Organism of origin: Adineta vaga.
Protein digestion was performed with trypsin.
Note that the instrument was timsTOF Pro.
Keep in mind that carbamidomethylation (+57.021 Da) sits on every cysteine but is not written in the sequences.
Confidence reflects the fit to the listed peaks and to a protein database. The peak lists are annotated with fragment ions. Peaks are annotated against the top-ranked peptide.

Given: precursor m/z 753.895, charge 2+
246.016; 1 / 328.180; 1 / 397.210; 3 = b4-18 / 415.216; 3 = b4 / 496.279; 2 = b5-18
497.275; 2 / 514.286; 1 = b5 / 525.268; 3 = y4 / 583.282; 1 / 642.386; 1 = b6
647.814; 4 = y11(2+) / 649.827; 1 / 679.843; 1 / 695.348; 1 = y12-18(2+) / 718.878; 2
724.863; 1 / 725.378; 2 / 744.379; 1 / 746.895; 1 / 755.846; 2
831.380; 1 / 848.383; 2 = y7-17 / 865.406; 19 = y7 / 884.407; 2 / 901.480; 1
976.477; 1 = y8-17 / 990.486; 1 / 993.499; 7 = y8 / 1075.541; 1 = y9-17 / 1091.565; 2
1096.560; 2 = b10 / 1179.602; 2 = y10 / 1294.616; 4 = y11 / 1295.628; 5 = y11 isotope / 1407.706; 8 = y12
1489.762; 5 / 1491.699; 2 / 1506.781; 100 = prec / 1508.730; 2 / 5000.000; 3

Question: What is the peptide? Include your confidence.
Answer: VIDSVKPNENYTK, probability 99%

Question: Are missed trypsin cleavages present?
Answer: There are none.